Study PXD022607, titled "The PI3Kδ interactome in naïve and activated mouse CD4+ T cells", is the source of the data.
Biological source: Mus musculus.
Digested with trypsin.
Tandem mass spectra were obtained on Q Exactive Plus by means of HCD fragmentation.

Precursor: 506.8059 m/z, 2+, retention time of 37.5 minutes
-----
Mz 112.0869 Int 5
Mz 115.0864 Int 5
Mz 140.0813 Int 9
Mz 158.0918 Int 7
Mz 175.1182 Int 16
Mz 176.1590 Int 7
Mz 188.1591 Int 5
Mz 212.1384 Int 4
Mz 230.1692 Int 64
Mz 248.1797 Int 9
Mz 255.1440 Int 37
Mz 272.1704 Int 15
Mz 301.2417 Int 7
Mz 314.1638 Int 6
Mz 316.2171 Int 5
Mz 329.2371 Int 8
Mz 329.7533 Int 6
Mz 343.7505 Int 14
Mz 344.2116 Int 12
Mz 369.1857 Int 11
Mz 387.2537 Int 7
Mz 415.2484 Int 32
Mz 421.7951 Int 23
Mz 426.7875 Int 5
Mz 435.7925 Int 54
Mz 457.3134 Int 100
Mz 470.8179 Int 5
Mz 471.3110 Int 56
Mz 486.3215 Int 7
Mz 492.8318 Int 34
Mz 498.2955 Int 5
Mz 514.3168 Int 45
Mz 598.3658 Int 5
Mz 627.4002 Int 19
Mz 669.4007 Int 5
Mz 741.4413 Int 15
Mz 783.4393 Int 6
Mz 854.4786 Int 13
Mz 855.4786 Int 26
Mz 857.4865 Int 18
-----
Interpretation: (+229.16)-NAVINPR
P(correct): 0.99
Also possible: n/a
Modified residues: a TMT 6/10/11-plex tag on the N-terminus | Chemical formula: C41[13C]4H78N13[15N]O12 | Calculated mass: 1011.6028 Da | Precursor error: -5.5 ppm | Stretches of unproven order: none
Identified fragments:
-----
Mz 112.0869 Int 5 imm. R-NH3
Mz 115.0864 Int 5 unassigned
Mz 140.0813 Int 9 unassigned
Mz 158.0918 Int 7 y1-NH3
Mz 175.1182 Int 16 y1
Mz 176.1590 Int 7 unassigned
Mz 188.1591 Int 5 unassigned
Mz 212.1384 Int 4 unassigned
Mz 230.1692 Int 64 tag ion
Mz 248.1797 Int 9 unassigned
Mz 255.1440 Int 37 y2-NH3
Mz 272.1704 Int 15 y2
Mz 301.2417 Int 7 unassigned
Mz 314.1638 Int 6 unassigned
Mz 316.2171 Int 5 a1
Mz 329.2371 Int 8 unassigned
Mz 329.7533 Int 6 unassigned
Mz 343.7505 Int 14 unassigned
Mz 344.2116 Int 12 b1
Mz 369.1857 Int 11 y3-NH3
Mz 387.2537 Int 7 a2
Mz 415.2484 Int 32 b2
Mz 421.7951 Int 23 unassigned
Mz 426.7875 Int 5 unassigned
Mz 435.7925 Int 54 unassigned
Mz 457.3134 Int 100 unassigned
Mz 470.8179 Int 5 unassigned
Mz 471.3110 Int 56 unassigned
Mz 486.3215 Int 7 a3
Mz 492.8318 Int 34 unassigned
Mz 498.2955 Int 5 precursor-NH3^2
Mz 514.3168 Int 45 b3
Mz 598.3658 Int 5 y5
Mz 627.4002 Int 19 b4
Mz 669.4007 Int 5 y6
Mz 741.4413 Int 15 b5
Mz 783.4393 Int 6 unassigned
Mz 854.4786 Int 13 unassigned
Mz 855.4786 Int 26 unassigned
Mz 857.4865 Int 18 unassigned
-----